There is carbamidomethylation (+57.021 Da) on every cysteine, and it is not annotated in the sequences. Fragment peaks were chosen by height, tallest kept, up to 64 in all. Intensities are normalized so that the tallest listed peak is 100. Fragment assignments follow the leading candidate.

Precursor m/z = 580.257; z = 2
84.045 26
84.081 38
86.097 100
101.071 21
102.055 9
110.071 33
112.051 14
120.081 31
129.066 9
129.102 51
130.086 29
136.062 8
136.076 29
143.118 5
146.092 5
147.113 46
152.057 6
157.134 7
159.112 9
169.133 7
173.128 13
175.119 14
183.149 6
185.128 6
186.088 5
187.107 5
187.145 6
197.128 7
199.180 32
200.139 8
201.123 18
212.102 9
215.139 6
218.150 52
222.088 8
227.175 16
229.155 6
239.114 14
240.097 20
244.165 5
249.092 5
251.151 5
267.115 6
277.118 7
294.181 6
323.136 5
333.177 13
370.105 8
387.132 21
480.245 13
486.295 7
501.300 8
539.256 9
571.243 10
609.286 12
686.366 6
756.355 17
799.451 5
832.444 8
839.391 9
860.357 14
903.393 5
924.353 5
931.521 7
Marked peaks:
- y1, 147.113
- y2, 218.150
- y3, 333.177
- y4, 480.245
- y5, 609.286
- y6, 756.355
- y7, 903.393
- y1-H2O, 129.102
- y1-NH3, 130.086
- y2-H2O, 200.139
- y2-NH3, 201.123
- y7-CH4SO, 839.391
- b2-H2O, 239.114
- b2-NH3, 240.097
- b3-NH3, 387.132
- b7-H2O, 924.353
- a1, 101.071
- imm E-H2O, 84.045
- imm K-NH3, 84.081
- imm E, 102.055
- imm F, 120.081
Top candidate: QQM[+15.9949]FEFDAK
Certainty: 99%
Intensity explained: 48%
Bonds covered: 7 of 8
Source protein: Ubiquitin carboxyl-terminal hydrolase (uchl5, Q6NWL6)
Position in protein: 146-154
Protein's organism: Danio rerio
Residues the ladder does not order: none

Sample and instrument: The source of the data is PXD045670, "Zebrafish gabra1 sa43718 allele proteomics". Sample species: Danio rerio. Recorded for this sample: material: whole brain homogenate. The digestion used trypsin. Run on Q Exactive.